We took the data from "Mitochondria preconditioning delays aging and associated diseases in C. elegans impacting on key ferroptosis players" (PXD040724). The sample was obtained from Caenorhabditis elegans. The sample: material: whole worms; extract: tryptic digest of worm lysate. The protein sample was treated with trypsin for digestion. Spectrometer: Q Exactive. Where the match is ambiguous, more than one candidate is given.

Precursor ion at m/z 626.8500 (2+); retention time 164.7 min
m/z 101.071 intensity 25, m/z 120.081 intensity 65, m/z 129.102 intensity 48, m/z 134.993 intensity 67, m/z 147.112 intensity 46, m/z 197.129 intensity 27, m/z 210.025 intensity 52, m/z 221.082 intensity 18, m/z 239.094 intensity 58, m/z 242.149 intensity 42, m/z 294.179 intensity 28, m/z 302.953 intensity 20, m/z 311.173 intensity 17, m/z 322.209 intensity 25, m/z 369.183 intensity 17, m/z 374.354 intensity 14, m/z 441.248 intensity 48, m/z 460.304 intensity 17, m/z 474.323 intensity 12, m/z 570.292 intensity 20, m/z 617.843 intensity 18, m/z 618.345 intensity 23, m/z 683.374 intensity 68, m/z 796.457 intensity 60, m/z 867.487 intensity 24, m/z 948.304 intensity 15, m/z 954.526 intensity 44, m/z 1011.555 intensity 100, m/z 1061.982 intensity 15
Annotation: 147.112 [y(1) +K]; 294.179 [y(2) +F]; 441.248 [y(3) +F]; 570.292 [y(4) +E]; 683.374 [y(5) +L]; 796.457 [y(6) +I]; 867.487 [y(7) +A]; 954.526 [y(8) +S]; 1011.555 [y(9) +G]; 242.149 [b(3) +GAL]; 129.102 [y(1)-H2O]; 101.071 [a(2)]; 617.843 [p-H2O 2+]; 120.081 [immonium F]; 618.345 [p-H2O 2+ isotope]
Best match: GALGSAILEFFK
Confidence: very high, 99%
Mods: none
Molecular formula: C60H93N13O16
Precursor mass error: -0.7 ppm
Matched intensity: 64%
Backbone bonds with an ion: 9 of 11
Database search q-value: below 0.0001
Protein's organism: Caenorhabditis elegans
Neutral mass: 1251.685 Da
Order not shown by the fragments: G1-L3